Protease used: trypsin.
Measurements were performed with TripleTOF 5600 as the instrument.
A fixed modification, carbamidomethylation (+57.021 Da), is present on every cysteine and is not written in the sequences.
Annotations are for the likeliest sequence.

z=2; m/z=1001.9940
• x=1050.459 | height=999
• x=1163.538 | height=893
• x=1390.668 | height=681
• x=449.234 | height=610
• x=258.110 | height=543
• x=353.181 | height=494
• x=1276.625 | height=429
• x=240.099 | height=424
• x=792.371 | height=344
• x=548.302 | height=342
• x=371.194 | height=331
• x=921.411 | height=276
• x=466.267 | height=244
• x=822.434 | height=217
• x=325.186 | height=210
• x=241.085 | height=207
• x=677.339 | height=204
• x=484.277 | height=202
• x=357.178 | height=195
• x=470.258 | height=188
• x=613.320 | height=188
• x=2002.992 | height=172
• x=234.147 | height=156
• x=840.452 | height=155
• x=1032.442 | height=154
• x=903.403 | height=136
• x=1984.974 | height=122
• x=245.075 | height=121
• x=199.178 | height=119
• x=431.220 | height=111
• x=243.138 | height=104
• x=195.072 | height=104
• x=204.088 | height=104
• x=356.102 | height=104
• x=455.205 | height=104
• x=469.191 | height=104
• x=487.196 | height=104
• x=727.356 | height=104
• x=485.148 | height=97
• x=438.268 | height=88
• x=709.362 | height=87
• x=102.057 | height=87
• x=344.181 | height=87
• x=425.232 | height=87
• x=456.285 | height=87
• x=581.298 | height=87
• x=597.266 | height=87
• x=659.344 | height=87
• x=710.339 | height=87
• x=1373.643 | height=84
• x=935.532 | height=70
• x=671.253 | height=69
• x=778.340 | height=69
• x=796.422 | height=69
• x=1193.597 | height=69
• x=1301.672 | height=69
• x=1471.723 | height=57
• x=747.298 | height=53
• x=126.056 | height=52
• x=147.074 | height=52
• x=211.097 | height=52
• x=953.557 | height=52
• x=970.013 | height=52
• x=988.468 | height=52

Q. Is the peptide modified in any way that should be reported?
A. No reportable modification.

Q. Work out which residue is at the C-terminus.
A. That is lysine (K).

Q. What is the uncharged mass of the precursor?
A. 2001.973 Da. Working: subtract the proton mass 1.00728 from the m/z, then multiply by 2.

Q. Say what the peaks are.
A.
- 234.147: y2 +SK
- 449.234: y4 +SQ
- 548.302: y5 +V
- 677.339: y6 +E
- 792.371: y7 +D
- 921.411: y8 +E
- 1050.459: y9 +E
- 1163.538: y10 +I
- 1276.625: y11 +L
- 1390.668: y12 +N
- 258.110: b2 +EQ
- 371.194: b3 +L
- 484.277: b4 +I
- 613.320: b5 +E
- 727.356: b6 +N
- 840.452: b7 +L
- 431.220: y4-H2O
- 659.344: y6-H2O
- 903.403: y8-H2O
- 1032.442: y9-H2O
- 1373.643: y12-NH3
- 240.099: b2-H2O
- 241.085: b2-NH3
- 353.181: b3-H2O
- 466.267: b4-H2O
- 709.362: b6-H2O
- 710.339: b6-NH3
- 822.434: b7-H2O
- 935.532: b8-H2O
- 1193.597: b10-H2O
- 102.057: a1
- 456.285: a4
- 2002.992: parent
- 245.075: ED internal
- 357.178: IEN internal
- 470.258: LIEN internal

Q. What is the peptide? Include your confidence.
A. EQLIENLIEEDEVSQSK
Match confidence: 99%